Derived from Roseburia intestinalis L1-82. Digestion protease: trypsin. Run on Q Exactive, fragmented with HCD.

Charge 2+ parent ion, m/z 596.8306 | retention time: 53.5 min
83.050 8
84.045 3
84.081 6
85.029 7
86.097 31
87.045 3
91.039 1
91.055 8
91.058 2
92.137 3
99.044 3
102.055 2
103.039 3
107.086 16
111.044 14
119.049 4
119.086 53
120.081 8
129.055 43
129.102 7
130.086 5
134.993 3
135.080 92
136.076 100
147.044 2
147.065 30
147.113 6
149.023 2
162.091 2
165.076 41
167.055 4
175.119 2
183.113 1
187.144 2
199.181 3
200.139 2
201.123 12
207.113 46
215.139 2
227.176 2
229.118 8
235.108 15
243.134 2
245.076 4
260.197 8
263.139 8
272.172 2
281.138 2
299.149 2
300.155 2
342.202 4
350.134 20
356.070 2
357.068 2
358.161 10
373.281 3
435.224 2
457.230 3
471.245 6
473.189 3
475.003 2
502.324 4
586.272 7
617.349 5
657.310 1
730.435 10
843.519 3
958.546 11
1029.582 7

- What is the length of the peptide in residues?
  10 residues.

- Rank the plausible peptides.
  YADIIDEILK 99%

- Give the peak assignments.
  - Imm-E-H2O, 84.045
- Imm-K-NH3, 84.081
- Imm-L/I, 86.097
- Imm-E, 102.055
- y1-H2O+, 129.102
- y1-NH3+, 130.086
- Imm-Y, 136.076
- y1+, 147.113
- a2+, 207.113
- b2+, 235.108
- y2+, 260.197
- int(ADI), 300.155
- int(DII), 342.202
- b3+, 350.134
- int(IDE), 358.161
- y3+, 373.281
- int(DIID), 457.230
- int(IIDE), 471.245
- y4+, 502.324
- y5+, 617.349
- y6+, 730.435
- y7+, 843.519
- y8+, 958.546
- y9+, 1029.582